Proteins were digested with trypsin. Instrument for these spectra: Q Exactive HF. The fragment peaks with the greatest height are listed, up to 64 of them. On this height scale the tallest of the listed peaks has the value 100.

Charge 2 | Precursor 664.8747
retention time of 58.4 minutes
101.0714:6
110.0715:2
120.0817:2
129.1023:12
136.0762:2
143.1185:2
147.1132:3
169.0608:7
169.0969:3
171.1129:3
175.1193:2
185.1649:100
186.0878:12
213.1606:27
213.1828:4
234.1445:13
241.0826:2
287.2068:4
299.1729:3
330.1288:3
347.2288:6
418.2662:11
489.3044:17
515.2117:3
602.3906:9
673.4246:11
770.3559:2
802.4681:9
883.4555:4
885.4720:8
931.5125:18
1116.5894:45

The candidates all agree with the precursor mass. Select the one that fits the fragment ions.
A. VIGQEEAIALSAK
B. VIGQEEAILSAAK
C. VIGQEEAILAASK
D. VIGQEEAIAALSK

D
Matched b and y ions by option: 9 for A, 8 for B, 9 for C and 11 for D.

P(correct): 99%
Peak annotations: y1 = 147.11 | y2 = 234.14 | y3 = 347.23 | y4 = 418.27 | y5 = 489.30 | y6 = 602.39 | y7 = 673.42 | y8 = 802.47 | y9 = 931.51 | y11 = 1116.59 | b2 = 213.16 | y1-H2O = 129.10 | a2 = 185.16 | int IG-CO = 143.12 | int IG = 171.11 | int GQ = 186.09 | int IGQ = 299.17 | int EEA = 330.13 | imm(Q) = 101.07